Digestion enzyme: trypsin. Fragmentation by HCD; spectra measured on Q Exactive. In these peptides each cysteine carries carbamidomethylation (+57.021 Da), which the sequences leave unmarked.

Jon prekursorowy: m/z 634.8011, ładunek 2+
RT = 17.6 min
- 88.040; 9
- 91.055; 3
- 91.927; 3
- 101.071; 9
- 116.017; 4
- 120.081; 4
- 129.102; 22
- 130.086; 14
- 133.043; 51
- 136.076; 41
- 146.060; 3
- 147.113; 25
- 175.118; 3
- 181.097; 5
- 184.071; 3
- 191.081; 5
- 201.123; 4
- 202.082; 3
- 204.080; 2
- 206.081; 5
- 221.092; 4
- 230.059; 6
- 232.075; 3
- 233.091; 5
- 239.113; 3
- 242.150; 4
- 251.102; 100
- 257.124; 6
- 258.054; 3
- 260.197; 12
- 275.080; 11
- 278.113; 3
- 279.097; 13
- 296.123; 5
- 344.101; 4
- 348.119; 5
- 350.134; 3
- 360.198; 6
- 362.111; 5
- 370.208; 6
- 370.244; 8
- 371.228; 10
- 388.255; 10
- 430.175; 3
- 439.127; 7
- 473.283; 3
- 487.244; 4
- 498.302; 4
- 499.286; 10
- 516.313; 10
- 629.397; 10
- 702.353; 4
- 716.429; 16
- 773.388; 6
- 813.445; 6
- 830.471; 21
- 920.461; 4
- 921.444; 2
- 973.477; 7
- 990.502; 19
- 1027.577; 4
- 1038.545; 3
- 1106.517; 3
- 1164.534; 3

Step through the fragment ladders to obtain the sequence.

Given a precursor m/z of 634.8011 and a charge of 2+, the neutral mass equals 1267.588 Da.

y series from the C-terminal end, starting value H2O + H+ (19.018):
y1 147.113: +128.095 = K
y2 260.197: +113.084 = L/I
y3 388.255: +128.058 = Q
y4 516.313: +128.058 = Q
y5 629.397: +113.084 = L/I
y6 716.429: +87.032 = S
y7 830.471: +114.042 = N
y8 990.502: +160.031 = C(+57.02)
The gap from the last y ion to the whole peptide (MH+) is 278.09, which corresponds to a mass that would fit D + Y, or F + M, or M + M(+15.99)

b fragments, read from the N-terminus, starting with one proton (1.007):
b2 279.097: +278.090 = a mass that would fit D + Y, or F + M, or M + M(+15.99)
b3 439.127: +160.030 = C(+57.02)

Partial sequence: [278.090 Da]CNSLQQLK. Each L may be isoleucine.

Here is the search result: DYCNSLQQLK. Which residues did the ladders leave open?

DY weighs 278.090, for the gap of 278.090.
Its calculated mass is 1267.587 Da, and the precursor gives 1267.588.

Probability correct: 0.99
Matched peaks:
ion	m/z
a1	88.04
imm Q	101.07
y1-H2O	129.10
y1-NH3	130.09
imm C(cam)	133.04
imm Y	136.08
y1	147.11
internal NS-H2O	184.07
internal SL	201.12
internal NS	202.08
internal LQ	242.15
a2	251.10
internal QQ	257.12
y2	260.20
internal CN	275.08
b2	279.10
internal CNS-H2O	344.10
internal CNS	362.11
internal LQQ	370.21
y3-H2O	370.24
y3-NH3	371.23
y3	388.26
b3	439.13
y8-NH3++	487.24
y4-H2O	498.30
y4-NH3	499.29
y4	516.31
y5	629.40
y6	716.43
y7-NH3	813.45
y7	830.47
y8-NH3	973.48
y8	990.50